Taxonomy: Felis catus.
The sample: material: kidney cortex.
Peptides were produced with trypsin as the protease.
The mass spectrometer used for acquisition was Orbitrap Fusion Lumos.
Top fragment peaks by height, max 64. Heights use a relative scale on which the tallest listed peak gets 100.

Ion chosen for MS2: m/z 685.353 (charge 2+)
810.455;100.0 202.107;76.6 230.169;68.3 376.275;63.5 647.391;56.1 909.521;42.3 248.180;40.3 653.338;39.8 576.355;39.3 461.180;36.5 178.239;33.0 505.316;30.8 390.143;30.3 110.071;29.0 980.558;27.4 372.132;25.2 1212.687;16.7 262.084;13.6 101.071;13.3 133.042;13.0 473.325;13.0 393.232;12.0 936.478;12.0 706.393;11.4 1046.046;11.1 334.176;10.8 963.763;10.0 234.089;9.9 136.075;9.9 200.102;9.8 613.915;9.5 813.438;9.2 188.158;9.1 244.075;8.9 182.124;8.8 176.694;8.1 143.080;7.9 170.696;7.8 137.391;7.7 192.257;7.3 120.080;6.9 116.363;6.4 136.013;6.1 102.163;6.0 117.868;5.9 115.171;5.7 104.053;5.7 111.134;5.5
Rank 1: C[+57.0215]TQAVYAAEK[+229.1629]
Match confidence: near certain, 99%
Modifications: carbamidomethylation on C1 and a TMT 6/10/11-plex tag on K10 | Cleavages seen: 8 of 9 | Protein's organism: Felis catus | Neutral mass: 1368.691 Da | Residues whose order the peaks leave open: C1-T2
Fragment assignments: 101.071 imm. Q; 133.042 a1; 136.075 imm. Y; 143.080 int. AA; 200.102 int. QA; 230.169 tag ion; 234.089 a2; 244.075 b2-H2O; 262.084 b2; 334.176 int. AVY; 372.132 b3-H2O; 376.275 y1; 390.143 b3; 461.180 b4; 505.316 y2; 576.355 y3; 647.391 y4; 810.455 y5; 909.521 y6; 980.558 y7